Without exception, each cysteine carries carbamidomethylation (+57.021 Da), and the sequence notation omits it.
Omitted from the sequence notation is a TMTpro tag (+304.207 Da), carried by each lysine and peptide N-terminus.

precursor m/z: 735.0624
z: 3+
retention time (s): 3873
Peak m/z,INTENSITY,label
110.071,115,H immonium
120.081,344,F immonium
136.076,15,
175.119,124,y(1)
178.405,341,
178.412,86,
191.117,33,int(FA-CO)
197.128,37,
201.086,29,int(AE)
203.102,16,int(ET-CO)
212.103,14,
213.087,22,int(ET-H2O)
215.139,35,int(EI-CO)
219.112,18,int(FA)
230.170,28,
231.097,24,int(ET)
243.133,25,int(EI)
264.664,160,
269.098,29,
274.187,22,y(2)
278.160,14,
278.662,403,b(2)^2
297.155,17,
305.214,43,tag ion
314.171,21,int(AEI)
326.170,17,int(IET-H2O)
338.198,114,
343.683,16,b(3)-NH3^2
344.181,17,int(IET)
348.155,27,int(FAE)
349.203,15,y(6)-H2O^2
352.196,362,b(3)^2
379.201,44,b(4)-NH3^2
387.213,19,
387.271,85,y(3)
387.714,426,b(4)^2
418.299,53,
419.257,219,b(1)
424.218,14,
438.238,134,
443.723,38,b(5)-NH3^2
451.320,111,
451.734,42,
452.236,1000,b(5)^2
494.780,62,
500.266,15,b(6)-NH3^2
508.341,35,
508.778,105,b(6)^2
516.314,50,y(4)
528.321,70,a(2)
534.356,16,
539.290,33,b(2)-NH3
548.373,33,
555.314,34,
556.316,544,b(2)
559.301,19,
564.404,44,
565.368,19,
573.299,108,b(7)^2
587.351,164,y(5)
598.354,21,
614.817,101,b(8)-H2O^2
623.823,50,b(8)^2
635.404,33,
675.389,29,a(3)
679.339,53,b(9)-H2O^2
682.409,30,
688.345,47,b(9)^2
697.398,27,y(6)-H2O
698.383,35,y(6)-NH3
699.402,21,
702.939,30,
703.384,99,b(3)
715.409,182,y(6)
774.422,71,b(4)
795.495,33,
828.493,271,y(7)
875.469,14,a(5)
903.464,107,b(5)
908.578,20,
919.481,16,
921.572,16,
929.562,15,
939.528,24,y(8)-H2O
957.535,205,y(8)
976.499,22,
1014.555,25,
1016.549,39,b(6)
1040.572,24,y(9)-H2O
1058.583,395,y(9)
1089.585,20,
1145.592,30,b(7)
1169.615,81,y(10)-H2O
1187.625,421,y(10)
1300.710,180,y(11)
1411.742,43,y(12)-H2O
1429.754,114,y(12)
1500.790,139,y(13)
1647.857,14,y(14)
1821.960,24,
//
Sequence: NHFAEIETELQAELVR
Chance of being right: 99%
Calculated monoisotopic mass: 2202.1605 Da; Error: +2.2 ppm; From protein: Chromosome-associated kinesin KIF4A (KIF4A, O95239); Order not fixed by the main ion series: none

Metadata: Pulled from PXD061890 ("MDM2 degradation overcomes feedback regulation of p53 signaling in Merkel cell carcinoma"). Source species: Homo sapiens. Cleaved with trypsin. Spectra from Orbitrap Fusion Lumos, fragmentation method HCD.